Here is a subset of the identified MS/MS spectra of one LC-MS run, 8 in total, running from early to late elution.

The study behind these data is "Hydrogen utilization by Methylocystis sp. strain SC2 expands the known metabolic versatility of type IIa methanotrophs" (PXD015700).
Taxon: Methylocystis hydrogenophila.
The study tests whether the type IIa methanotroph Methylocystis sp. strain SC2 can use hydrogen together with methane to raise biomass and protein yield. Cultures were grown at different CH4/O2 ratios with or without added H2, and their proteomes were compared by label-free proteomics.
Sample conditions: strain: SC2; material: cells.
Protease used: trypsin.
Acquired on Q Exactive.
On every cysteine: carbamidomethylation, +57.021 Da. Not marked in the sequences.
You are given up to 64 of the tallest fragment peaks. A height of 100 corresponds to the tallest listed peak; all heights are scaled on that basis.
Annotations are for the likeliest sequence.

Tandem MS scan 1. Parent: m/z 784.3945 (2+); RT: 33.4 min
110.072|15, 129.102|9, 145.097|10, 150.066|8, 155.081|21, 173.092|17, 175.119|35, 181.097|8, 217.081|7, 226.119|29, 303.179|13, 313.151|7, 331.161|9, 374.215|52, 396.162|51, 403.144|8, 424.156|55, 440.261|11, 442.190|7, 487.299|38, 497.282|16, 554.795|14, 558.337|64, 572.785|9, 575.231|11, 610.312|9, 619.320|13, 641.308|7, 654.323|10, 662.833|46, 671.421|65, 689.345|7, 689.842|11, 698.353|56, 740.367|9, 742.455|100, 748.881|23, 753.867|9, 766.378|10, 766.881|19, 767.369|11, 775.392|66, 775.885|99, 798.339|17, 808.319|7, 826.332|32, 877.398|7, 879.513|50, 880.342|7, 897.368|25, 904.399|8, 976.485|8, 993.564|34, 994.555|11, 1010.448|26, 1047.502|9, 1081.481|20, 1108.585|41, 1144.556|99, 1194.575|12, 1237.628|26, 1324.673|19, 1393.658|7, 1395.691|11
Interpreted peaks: 110.07 (imm H), 145.10 (a(2)), 155.08 (b(2)-H2O), 173.09 (b(2)), 175.12 (y(1)), 217.08 (internal-SE), 226.12 (b(3)-H2O), 303.18 (y(2)), 313.15 (b(4)-H2O), 331.16 (b(4)), 374.22 (y(3)), 403.14 (internal-ASED), 440.26 (y(8)++), 442.19 (b(5)-H2O), 487.30 (y(4)), 497.28 (y(9)++), 554.80 (y(10)++), 558.34 (y(5)), 575.23 (b(6)), 610.31 (y(11)-H2O++), 619.32 (y(11)++), 654.32 (y(12)-NH3++), 662.83 (y(12)++), 671.42 (y(6)), 689.35 (y(13)-H2O++), 689.84 (y(13)-NH3++), 698.35 (y(13)++), 740.37 (y(14)-NH3++), 742.46 (y(7)), 748.88 (y(14)++), 775.39 (precursor-H2O++), 775.89 (precursor-NH3++), 798.34 (a(8)), 808.32 (b(8)-H2O), 826.33 (b(8)), 879.51 (y(8)), 880.34 (b(9)-NH3), 897.37 (b(9)), 993.56 (y(9)), 1010.45 (b(10)), 1081.48 (b(11)), 1108.59 (y(10)), 1194.58 (b(12)), 1237.63 (y(11)), 1324.67 (y(12)), 1393.66 (b(14)), 1395.69 (y(13))
Proposed peptides: {"ATASEDNHALALAQR": "very high"}
Monoisotopic mass: 1566.7750 Da
Precursor mass error: -0.4 ppm
Observed mass: 1566.774 Da
Order not fixed by the main ion series: none

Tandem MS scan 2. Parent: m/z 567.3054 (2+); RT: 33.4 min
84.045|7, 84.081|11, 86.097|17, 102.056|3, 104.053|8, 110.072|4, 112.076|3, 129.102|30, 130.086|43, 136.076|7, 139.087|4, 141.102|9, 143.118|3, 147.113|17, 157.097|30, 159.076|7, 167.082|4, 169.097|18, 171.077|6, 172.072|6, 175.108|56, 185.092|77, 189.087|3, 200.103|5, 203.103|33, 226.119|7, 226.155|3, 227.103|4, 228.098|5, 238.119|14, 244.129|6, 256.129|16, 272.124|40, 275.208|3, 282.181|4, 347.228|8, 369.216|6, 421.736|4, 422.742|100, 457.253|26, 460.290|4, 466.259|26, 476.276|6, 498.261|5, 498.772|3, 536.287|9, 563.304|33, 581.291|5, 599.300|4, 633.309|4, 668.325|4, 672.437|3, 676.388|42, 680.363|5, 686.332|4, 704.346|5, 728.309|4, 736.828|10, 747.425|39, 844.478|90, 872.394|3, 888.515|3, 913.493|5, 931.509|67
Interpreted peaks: 84.05 (imm E-H2O), 84.08 (imm K-NH3), 86.10 (imm L/I), 102.06 (imm E), 129.10 (y(1)-H2O), 130.09 (y(1)-NH3), 141.10 (internal-PA-CO), 147.11 (y(1)), 169.10 (internal-PA), 171.08 (internal-TS-H2O), 175.11 (a(2)), 185.09 (b(2)-H2O), 189.09 (internal-TS), 203.10 (b(2)), 238.12 (internal-SPA-H2O), 256.13 (internal-SPA), 272.12 (b(3)-H2O), 282.18 (internal-PAL), 347.23 (y(3)), 369.22 (internal-SPAL), 422.74 (y(8)++), 457.25 (y(9)-H2O++), 466.26 (y(9)++), 476.28 (y(4)), 563.30 (y(5)), 599.30 (internal-PALSET), 676.39 (y(6)), 747.43 (y(7)), 844.48 (y(8)), 913.49 (y(9)-H2O), 931.51 (y(9))
Proposed peptides: {"TTSPALSETVK": "very high"}
Monoisotopic mass: 1132.5976 Da
Precursor mass error: -1.2 ppm
Observed mass: 1132.596 Da
Order not fixed by the main ion series: T9-V10

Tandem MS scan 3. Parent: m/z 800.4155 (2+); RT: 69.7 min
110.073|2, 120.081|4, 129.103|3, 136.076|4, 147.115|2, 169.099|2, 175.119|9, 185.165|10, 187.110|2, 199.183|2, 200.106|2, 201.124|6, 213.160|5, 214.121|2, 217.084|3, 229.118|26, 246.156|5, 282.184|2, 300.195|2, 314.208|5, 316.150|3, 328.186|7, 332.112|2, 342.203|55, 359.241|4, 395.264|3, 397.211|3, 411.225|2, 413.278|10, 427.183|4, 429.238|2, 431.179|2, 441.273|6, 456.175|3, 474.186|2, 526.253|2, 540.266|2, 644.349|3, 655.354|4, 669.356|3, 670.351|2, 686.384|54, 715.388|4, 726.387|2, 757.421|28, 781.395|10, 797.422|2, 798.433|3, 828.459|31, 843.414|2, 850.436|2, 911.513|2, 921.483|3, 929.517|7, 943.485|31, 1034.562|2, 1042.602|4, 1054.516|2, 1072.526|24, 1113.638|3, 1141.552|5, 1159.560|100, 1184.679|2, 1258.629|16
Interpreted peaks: 175.12 (y(1)), 185.17 (internal-LV-CO), 187.11 (internal-VS), 201.12 (a(2)), 213.16 (internal-LV), 229.12 (b(2)), 246.16 (y(2)), 282.18 (internal-LVS-H2O), 300.20 (internal-LVS), 314.21 (a(3)), 316.15 (internal-VSE), 328.19 (internal-DLV), 342.20 (b(3)), 359.24 (y(3)), 413.28 (a(4)), 429.24 (internal-LVSE), 431.18 (internal-VSED), 441.27 (b(4)), 669.36 (y(6)-NH3), 686.38 (y(6)), 757.42 (y(7)), 828.46 (y(8)), 843.41 (b(8)), 943.49 (y(9)), 1054.52 (y(10)-H2O), 1072.53 (y(10)), 1141.55 (y(11)-H2O), 1159.56 (y(11)), 1258.63 (y(12))
Proposed peptides: {"LDLVSEDAAPTELAR": "very high"}
Monoisotopic mass: 1598.8152 Da
Precursor mass error: +0.8 ppm
Observed mass: 1598.816 Da
Order not fixed by the main ion series: L1-D2, P10-E12
Likely also present: DDGEAALTLAAQAAQR [z=2] - 644.35 (y(6)), 715.39 (y(7)), 929.52 (y(9)), 1042.60 (y(10)), 1113.64 (y(11)), 1184.68 (y(12))

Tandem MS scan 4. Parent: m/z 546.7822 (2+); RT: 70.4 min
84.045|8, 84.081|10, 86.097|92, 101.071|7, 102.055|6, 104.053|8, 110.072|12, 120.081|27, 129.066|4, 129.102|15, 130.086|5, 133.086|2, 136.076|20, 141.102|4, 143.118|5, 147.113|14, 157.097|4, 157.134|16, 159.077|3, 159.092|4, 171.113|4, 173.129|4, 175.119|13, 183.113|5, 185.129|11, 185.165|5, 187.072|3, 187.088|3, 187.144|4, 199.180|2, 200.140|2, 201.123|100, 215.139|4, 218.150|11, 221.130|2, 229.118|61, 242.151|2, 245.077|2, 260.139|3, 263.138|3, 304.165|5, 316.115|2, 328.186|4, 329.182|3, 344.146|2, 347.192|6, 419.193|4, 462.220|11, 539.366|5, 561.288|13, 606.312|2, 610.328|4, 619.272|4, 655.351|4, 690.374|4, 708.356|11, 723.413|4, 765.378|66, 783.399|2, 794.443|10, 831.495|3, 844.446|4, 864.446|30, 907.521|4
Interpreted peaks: 84.05 (imm E-H2O), 84.08 (imm K-NH3), 86.10 (imm L/I), 102.06 (imm E), 120.08 (imm F), 129.10 (y(1)-H2O), 130.09 (y(1)-NH3), 147.11 (y(1)), 157.10 (internal-VG), 200.14 (y(2)-H2O), 201.12 (a(2)), 218.15 (y(2)), 229.12 (b(2)), 245.08 (internal-DE), 304.17 (internal-VGF), 316.12 (internal-DEA), 328.19 (b(3)), 329.18 (y(3)-H2O), 344.15 (internal-VDE), 347.19 (y(3)), 419.19 (internal-GFVD), 462.22 (y(4)), 561.29 (y(5)), 708.36 (y(6)), 765.38 (y(7)), 864.45 (y(8))
Proposed peptides: {"DLVGFVDEAK": "very high"}
Monoisotopic mass: 1091.5499 Da
Precursor mass error: -0.0 ppm
Observed mass: 1091.550 Da
Order not fixed by the main ion series: D1-L2

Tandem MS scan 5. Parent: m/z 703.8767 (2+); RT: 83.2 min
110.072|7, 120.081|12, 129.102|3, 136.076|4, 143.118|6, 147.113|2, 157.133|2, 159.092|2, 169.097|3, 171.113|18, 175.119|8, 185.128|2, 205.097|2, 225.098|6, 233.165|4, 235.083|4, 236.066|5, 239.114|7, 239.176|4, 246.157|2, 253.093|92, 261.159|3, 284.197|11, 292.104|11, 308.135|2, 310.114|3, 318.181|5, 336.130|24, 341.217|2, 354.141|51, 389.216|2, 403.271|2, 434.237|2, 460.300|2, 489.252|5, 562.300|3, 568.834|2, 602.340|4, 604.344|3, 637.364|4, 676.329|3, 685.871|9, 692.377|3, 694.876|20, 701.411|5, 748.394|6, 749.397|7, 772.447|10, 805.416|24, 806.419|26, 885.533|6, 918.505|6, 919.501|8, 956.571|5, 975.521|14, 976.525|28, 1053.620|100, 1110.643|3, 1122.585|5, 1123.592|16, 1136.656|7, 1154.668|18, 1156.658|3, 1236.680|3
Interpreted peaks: 110.07 (imm H), 143.12 (internal-AV-CO), 157.13 (internal-AL-CO), 159.09 (imm W), 169.10 (internal-PA), 171.11 (internal-AV), 175.12 (y(1)), 185.13 (internal-AL), 225.10 (a(2)), 235.08 (b(2)-H2O), 239.11 (internal-HT), 246.16 (y(2)), 253.09 (b(2)), 284.20 (internal-LAV), 336.13 (b(3)-H2O), 341.22 (internal-AVLG), 354.14 (b(3)), 489.25 (y(4)), 568.83 (y(11)-H2O++), 602.34 (y(5)), 637.36 (y(12)-H2O++), 694.88 (precursor-H2O++), 701.41 (y(6)), 772.45 (y(7)), 805.42 (b(8)), 885.53 (y(8)), 918.51 (b(9)), 956.57 (y(9)), 975.52 (b(10)), 1053.62 (y(10)), 1136.66 (y(11)-H2O), 1154.67 (y(11))
Proposed peptides: {"DHTPALAVLGWAR": "very high"}
Monoisotopic mass: 1405.7466 Da
Precursor mass error: -5.5 ppm
Observed mass: 1405.739 Da
Order not fixed by the main ion series: D1-H2

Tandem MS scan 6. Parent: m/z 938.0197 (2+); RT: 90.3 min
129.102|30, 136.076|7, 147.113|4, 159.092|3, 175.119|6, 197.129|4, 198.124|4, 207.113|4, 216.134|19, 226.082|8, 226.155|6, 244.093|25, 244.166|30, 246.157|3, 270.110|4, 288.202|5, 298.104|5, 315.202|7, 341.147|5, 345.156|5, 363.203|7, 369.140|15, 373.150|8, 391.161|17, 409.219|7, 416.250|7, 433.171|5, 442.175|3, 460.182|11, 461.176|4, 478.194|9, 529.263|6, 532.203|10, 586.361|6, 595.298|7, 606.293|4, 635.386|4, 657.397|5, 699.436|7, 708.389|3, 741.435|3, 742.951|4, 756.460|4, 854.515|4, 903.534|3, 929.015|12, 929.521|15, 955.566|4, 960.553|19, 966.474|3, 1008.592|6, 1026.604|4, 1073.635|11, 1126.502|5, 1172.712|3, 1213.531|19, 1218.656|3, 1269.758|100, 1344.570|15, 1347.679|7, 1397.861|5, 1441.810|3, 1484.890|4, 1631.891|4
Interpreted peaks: 129.10 (y(1)-H2O), 147.11 (y(1)), 197.13 (internal-PV), 198.12 (internal-SK-H2O), 216.13 (internal-SK), 226.08 (b(2)-H2O), 226.16 (y(2)-H2O), 244.09 (b(2)), 244.17 (y(2)), 315.20 (y(3)), 363.20 (internal-FSK), 373.15 (b(3)-H2O), 391.16 (b(3)), 416.25 (y(4)), 460.18 (b(4)-H2O), 461.18 (b(4)-NH3), 478.19 (b(4)), 586.36 (y(6)), 606.29 (b(5)), 635.39 (y(13)++), 657.40 (y(7)), 699.44 (y(14)++), 742.95 (y(15)++), 756.46 (y(8)), 903.53 (y(9)), 929.02 (precursor-H2O++), 929.52 (precursor-NH3++), 960.55 (y(10)), 1073.64 (y(11)), 1172.71 (y(12)), 1218.66 (b(11)), 1269.76 (y(13)), 1397.86 (y(14)), 1441.81 (b(14)-H2O), 1484.89 (y(15)), 1631.89 (b(16))
Proposed peptides: {"ENFSKPVIGFVAGLTAPK": "very high"}
Monoisotopic mass: 1874.0302 Da
Precursor mass error: -2.8 ppm
Observed mass: 1874.025 Da
Order not fixed by the main ion series: E1-N2, G13-L14

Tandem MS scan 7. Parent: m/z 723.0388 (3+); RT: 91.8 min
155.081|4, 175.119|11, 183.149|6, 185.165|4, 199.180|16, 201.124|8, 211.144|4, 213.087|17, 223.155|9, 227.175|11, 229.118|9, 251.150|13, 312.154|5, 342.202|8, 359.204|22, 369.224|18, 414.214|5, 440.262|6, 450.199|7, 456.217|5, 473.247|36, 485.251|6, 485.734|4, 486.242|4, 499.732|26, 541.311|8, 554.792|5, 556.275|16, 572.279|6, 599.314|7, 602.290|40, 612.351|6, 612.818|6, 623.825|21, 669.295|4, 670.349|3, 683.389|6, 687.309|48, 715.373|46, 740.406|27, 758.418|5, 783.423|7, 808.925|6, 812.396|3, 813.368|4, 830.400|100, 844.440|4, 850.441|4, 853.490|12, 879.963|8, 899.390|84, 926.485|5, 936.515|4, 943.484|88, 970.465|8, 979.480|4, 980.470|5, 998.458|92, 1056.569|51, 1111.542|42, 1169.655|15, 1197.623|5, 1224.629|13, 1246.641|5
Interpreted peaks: 175.12 (y(1)), 199.18 (internal-IL-CO), 201.12 (internal-ID-CO), 213.09 (internal-DP), 223.16 (a(2)), 227.18 (internal-IL), 229.12 (internal-ID), 251.15 (b(2)), 312.15 (internal-PDV), 342.20 (internal-LID), 359.20 (y(3)), 414.21 (b(3)), 450.20 (b(8)++), 456.22 (y(4)-NH3), 473.25 (y(4)), 485.25 (b(4)), 499.73 (b(9)++), 556.28 (b(10)++), 572.28 (b(5)), 602.29 (y(5)), 612.82 (b(11)++), 669.30 (b(6)-H2O), 687.31 (b(6)), 715.37 (y(6)), 812.40 (y(7)-H2O), 813.37 (y(7)-NH3), 830.40 (y(7)), 899.39 (b(8)), 943.48 (y(8)), 970.47 (a(9)), 998.46 (b(9)), 1056.57 (y(9)), 1111.54 (b(10)), 1169.66 (y(10)), 1224.63 (b(11))
Proposed peptides: {"HIYASDPDVILIDLENPSR": "very high"}
Monoisotopic mass: 2166.0957 Da
Precursor mass error: -0.5 ppm
Observed mass: 2166.095 Da
Order not fixed by the main ion series: H1-I2, P7-D8, P17-S18

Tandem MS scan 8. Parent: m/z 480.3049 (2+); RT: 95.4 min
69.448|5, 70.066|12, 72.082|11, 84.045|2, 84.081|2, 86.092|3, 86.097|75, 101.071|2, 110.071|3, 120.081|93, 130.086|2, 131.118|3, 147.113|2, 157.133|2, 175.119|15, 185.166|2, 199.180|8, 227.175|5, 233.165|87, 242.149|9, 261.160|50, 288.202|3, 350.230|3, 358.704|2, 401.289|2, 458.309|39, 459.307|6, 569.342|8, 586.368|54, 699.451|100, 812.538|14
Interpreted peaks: 84.05 (imm Q-NH3), 86.10 (imm L/I), 101.07 (imm Q), 120.08 (imm F), 175.12 (y(1)), 199.18 (internal-LL-CO), 227.18 (internal-LL), 233.17 (a(2)), 242.15 (internal-LQ), 261.16 (b(2)), 288.20 (y(2)), 350.23 (y(6)++), 401.29 (y(3)), 458.31 (y(4)), 569.34 (y(5)-NH3), 586.37 (y(5)), 699.45 (y(6)), 812.54 (y(7))
Proposed peptides: {"FLLQGLLR": "very high"}
Monoisotopic mass: 958.5964 Da
Precursor mass error: -1.2 ppm
Observed mass: 958.595 Da
Order not fixed by the main ion series: none